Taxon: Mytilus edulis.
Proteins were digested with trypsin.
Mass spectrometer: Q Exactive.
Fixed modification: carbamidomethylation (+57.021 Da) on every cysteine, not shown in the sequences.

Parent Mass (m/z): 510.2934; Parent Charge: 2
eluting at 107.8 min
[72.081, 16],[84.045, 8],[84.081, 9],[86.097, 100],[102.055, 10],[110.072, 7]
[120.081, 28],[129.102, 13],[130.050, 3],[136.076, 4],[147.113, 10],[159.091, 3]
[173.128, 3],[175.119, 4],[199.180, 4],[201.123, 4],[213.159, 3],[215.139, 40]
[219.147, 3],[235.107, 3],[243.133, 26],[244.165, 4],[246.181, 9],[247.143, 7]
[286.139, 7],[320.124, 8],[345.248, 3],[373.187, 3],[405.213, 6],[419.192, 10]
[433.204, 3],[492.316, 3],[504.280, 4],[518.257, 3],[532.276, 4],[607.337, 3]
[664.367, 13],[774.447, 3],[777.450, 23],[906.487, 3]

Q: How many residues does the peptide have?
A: The peptide is 9 residues long.

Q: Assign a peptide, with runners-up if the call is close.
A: LELGDFVVK [very strong]

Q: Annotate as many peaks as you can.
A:
| m/z | ion |
|---|---|
| 86.097 | imm. L/I |
| 215.139 | a2 |
| 120.081 | imm. F |
| 243.133 | b2 |
| 777.450 | y7 |
| 72.081 | imm. V |
| 129.102 | y1-H2O |
| 664.367 | y6 |
| 147.113 | y1 |
| 102.055 | imm. E |
| 419.192 | internal GDFV |
| 246.181 | y2 |
| 84.081 | imm. K-NH3 |
| 320.124 | internal GDF |
| 84.045 | imm. E-H2O |
| 247.143 | internal FV |
| 286.139 | internal LGD |
| 492.316 | y4 |
| 219.147 | internal FV-CO |
| 607.337 | y5 |
| 345.248 | y3 |
| 433.204 | internal LGDF |
| 906.487 | y8 |

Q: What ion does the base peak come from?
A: m/z 86.097: imm. L/I, the immonium ion of leucine or isoleucine.

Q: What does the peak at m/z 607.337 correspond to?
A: Ion: y5. m/z: 607.337. Corresponds to the last 5 residues (DFVVK), charge 1+.

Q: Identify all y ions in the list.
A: y1, y2, y3, y4, y5, y6, y7 and y8.